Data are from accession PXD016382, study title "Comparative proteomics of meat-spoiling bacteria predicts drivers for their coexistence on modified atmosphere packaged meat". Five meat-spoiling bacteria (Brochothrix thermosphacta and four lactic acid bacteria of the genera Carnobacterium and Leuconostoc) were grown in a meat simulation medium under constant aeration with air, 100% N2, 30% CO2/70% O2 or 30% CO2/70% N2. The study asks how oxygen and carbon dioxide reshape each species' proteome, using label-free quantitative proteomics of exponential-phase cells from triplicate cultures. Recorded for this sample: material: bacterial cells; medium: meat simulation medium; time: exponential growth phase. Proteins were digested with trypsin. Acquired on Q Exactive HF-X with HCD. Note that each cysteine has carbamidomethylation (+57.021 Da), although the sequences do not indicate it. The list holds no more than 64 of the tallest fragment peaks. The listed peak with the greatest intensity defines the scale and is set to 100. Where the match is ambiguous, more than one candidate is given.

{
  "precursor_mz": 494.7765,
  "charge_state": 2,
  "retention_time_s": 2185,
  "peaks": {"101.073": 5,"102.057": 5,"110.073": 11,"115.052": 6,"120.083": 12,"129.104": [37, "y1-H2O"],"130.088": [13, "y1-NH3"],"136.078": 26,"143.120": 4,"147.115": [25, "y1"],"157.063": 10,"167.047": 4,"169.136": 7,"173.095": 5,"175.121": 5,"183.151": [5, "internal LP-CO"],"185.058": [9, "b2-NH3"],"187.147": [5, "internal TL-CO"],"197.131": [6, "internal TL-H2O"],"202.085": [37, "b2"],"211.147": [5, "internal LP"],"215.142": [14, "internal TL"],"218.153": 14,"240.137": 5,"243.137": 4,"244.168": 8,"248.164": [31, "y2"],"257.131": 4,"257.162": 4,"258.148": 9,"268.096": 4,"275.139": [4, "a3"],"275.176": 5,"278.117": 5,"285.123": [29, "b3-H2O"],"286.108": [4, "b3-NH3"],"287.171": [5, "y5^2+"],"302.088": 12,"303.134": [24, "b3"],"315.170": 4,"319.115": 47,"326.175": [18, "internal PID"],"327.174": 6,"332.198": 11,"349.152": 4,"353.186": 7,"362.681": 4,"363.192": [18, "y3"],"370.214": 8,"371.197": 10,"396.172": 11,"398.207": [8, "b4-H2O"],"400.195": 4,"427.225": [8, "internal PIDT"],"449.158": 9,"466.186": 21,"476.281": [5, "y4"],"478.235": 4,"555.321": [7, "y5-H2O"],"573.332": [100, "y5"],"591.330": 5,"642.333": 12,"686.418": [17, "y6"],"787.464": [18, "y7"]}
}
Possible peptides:
1. SNTLPIDTK	99%
Mods: none | Molecular formula: C42H73N11O16 | Calculated monoisotopic mass: 987.5237 Da | Error: +14.9 ppm | Cleavages seen: 7 of 8 | Protein: Response regulator transcription factor (RAK27_04955, A0AAW9JN19) | Position in protein: 119-127 | Taxon: Carnobacterium maltaromaticum | Precursor neutral mass: 987.538 Da | Residues whose order the peaks leave open: S1-N2